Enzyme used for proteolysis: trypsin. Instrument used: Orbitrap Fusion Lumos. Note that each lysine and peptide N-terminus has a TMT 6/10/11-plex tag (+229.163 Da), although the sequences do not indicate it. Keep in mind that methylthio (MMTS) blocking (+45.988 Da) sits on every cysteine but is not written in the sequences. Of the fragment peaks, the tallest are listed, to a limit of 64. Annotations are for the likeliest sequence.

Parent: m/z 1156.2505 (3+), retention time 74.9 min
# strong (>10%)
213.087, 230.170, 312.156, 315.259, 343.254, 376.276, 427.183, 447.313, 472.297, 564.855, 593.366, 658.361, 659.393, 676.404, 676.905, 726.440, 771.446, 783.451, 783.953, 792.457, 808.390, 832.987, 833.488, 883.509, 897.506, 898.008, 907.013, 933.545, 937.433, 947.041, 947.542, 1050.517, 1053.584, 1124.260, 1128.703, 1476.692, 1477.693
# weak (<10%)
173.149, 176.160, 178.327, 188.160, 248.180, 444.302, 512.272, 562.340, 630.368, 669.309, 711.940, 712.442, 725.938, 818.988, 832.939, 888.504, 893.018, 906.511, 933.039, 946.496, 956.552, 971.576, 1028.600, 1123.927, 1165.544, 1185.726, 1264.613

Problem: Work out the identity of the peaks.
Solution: 376.276: y1 +K; 447.313: y2 +A; 562.340: y3 +D; 659.393: y4 +P; 808.390: y5 +C; 937.433: y6 +E; 1050.517: y7 +L; 1165.544: y8 +D; 1264.613: y9 +V; 1476.692: y11 +PD; 343.254: b1 +L; 472.297: b2 +E; 658.361: b4 +GE; 771.446: b5 +L; 1128.703: b6 +K; 564.855: b6 2+; 1185.726: b7 +G; 593.366: b7 2+; 946.496: b13 2+; 676.404: b9-H3PO4 2+; 725.938: b10-H3PO4 2+; 783.451: b11-H3PO4 2+; 832.987: b12-H3PO4 2+; 897.506: b13-H3PO4 2+; 947.041: b14-H3PO4 2+; 315.259: a1; 444.302: a2; 630.368: a4; 213.087: internal PD; 312.156: internal VPD; 427.183: internal PDVD; 669.309: internal PDVDLE; 230.170: intact tag; 676.905: b9-H3PO4 2+ isotope; 726.440: b10-H3PO4 2+ isotope; 783.953: b11-H3PO4 2+ isotope; 898.008: b13-H3PO4 2+ isotope; 947.542: b14-H3PO4 2+ isotope; 1477.693: y11 isotope

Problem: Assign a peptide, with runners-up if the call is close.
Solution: LEGELKGPS(+79.97)VDVEVPDVDLECPDAK
Posterior probability: 99%

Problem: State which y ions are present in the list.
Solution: y1, y2, y3, y4, y5, y6, y7, y8, y9 and y11.

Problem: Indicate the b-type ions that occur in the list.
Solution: b1, b2, b4, b5, b6, b7 and b13.

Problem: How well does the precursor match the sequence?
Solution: Referenced to the computed m/z of 1156.2496, the error is +0.8 ppm.